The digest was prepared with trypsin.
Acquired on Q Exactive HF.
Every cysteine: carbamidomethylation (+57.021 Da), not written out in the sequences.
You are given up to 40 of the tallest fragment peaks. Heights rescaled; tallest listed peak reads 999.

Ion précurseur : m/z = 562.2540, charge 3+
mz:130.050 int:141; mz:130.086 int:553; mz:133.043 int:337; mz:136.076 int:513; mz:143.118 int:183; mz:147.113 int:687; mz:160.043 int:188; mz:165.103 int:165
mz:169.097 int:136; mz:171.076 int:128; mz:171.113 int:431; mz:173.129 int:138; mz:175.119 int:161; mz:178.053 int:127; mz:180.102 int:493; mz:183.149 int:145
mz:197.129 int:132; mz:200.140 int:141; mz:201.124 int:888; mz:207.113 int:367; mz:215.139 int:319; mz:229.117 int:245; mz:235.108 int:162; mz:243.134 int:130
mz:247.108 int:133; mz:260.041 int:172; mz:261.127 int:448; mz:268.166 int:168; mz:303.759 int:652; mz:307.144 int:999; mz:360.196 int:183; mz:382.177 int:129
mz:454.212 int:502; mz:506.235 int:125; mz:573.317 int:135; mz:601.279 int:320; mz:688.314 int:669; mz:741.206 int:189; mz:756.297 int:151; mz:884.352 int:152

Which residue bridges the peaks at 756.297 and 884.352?
The peaks are 128.055 apart, matching glutamine (Q) with residue mass 128.059.

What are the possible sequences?
N[Deamidated]GM[Oxidation]LHGEQISFFCK
P(correct): 0.90

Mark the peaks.
147.113 y1; 307.144 y2; 454.212 y3; 601.279 y4; 688.314 y5; 756.297 b7; 884.352 b8; 130.086 y1-NH3; 506.235 b5-CH4SO; 382.177 internal SFF; 133.043 imm C(cam)

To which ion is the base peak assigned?
m/z 307.144: y2, the last 2 residues (CK), charge 1+.

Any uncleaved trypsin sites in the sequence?
Zero.